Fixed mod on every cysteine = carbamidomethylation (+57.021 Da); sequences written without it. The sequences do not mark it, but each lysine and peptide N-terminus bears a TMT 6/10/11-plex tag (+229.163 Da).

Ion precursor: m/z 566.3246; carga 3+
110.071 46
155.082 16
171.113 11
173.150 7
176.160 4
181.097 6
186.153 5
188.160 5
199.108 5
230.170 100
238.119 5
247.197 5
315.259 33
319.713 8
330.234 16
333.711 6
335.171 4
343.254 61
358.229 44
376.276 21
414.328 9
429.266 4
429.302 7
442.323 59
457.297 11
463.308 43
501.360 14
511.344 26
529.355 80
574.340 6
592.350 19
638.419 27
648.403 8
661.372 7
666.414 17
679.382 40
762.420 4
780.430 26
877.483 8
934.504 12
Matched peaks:
110.07,imm H
155.08,int. PG
171.11,int. PT-CO
181.10,int. PT-H2O
199.11,int. PT
230.17,cleaved tag
315.26,a1+
333.71,b4++
343.25,b1+
376.28,y1+
414.33,a2+
442.32,b2+
463.31,y2+
501.36,a3+
511.34,b3-H2O+
529.36,b3+
574.34,y3-H2O+
592.35,y3+
638.42,a4+
648.40,b4-H2O+
661.37,y4-H2O+
666.41,b4+
679.38,y4+
762.42,y5-H2O+
780.43,y5+
877.48,y6+
934.50,y7+
Sequence: IVSHPGPTSESK (confident, 99%)
Molecular formula: C69[13C]8H127N17[15N]2O23
Calculated monoisotopic mass: 1695.9561 Da
Error: -2.4 ppm
Matched intensity: 85%
Backbone bonds with an ion: 11 of 11
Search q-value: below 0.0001
Protein: Protein piccolo (Pclo, Q9QYX7)
Location: 773-784
Protein's organism: Mus musculus
Neutral mass: 1695.952 Da

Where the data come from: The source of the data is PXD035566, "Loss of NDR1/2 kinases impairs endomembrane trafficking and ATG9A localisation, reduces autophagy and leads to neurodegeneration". Sample: Mus musculus. The study asks how loss of the kinases NDR1 and NDR2 in neurons affects brain proteostasis, endocytosis and autophagy. Hippocampi from five neuron-specific Ndr1/2 double knockout mice and five control littermates at postnatal day 20 were TMT 10-plex labelled and analysed for total proteome and phosphoproteome. Only two runs are deposited: one high-pH fraction of the total proteome acquired with two fragmentation methods. Experimental condition: strain: C57BL/6J background; material: hippocampus; time: postnatal day 20; extract: total proteome (phospho-enrichment flow-through), high-pH reversed-phase fraction; tmt mix: 5 control and 5 Ndr1/2 double knockout hippocampi; fraction: high-pH fraction 4. Peptides were produced with trypsin as the protease. Fragmentation by HCD; spectra measured on Orbitrap Eclipse.